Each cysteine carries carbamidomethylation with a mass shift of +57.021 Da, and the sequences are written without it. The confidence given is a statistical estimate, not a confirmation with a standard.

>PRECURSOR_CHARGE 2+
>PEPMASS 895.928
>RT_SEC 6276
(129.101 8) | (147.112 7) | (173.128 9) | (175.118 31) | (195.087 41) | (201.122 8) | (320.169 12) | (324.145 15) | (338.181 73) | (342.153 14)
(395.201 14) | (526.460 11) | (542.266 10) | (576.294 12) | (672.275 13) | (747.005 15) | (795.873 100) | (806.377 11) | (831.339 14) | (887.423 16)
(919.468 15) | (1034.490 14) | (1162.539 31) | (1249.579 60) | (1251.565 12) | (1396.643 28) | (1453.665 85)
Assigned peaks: 175.12 = y1 +R, 576.29 = y4 +ICQ, 806.38 = y6 +TE, 919.47 = y7 +L, 1034.49 = y8 +D, 1162.54 = y10 +GA, 1249.58 = y11 +S, 1396.64 = y12 +F, 1453.67 = y13 +G, 795.87 = y14++ +H, 201.12 = b2 +TV, 338.18 = b3 +H, 395.20 = b4 +G, 542.27 = b5 +F, 320.17 = b3-H2O, 173.13 = a2, 195.09 = internal HG, 342.15 = internal HGF
First choice: TVHGFSGADLTEICQR (99%)
Elemental formula: C75H119N23O26S
Matched intensity: 84%
Measured neutral mass: 1789.841 Da
Residues whose order the peaks leave open: T1-V2, G7-A8, T11-E12, I13-Q15

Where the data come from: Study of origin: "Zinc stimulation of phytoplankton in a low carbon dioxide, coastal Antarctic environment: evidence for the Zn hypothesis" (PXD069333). Experimental condition: organism: marine phytoplankton community (marine metagenome); material: seawater particulate biomass on GFF filter; setting: coastal Antarctic surface ocean, shipboard incubation; treatment: iron. Proteins were subjected to digestion with trypsin. MS instrument: Orbitrap Fusion.